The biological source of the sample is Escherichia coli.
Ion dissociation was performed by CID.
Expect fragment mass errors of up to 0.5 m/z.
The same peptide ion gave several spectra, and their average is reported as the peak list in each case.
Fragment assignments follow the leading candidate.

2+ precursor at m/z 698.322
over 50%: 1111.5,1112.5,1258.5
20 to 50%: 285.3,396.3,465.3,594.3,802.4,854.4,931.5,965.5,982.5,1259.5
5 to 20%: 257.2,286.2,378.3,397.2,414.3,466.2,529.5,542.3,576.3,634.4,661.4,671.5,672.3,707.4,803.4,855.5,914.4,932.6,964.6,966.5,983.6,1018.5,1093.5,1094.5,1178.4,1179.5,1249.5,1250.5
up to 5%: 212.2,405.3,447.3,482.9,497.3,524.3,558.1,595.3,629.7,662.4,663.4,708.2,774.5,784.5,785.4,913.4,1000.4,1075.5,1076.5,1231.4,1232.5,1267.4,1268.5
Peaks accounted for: y4 at 378.3 | y5 at 465.3 | y6 at 594.3 | y7 at 707.4 | y8 at 854.4 | y9 at 982.5 | y10 at 1111.5 | y11 at 1258.5 | b2 at 285.3 | b3 at 414.3 | b4 at 542.3 | b6 at 802.4 | b7 at 931.5 | b8 at 1018.5 | b9 at 1075.5 | b10 at 1178.4 | b11 at 1249.5 | y5-H2O at 447.3 | y6-H2O at 576.3 | y9-NH3 at 965.5 | y10-H2O at 1093.5 | b3-H2O at 396.3 | b4-H2O at 524.3 | b5-NH3 at 672.3 | b6-H2O at 784.5 | b7-H2O at 913.4 | b7-NH3 at 914.4 | b8-H2O at 1000.4 | a2 at 257.2 | a5 at 661.4 | a6 at 774.5 | y5 13C at 466.2 | y6 13C at 595.3 | b6 13C at 803.4 | y8 13C at 855.5 | b7 13C at 932.6 | y9-NH3 13C at 966.5 | y9 13C at 983.6 | y10 13C at 1112.5 | b10 13C at 1179.5 | b11 13C at 1250.5 | y11 13C at 1259.5
Suggested sequence: HFEQFIESGCAK
How sure: 99%
Modified residues: none
Theoretical neutral mass: 1394.6289 Da
Matched intensity: 88%
Species: Escherichia coli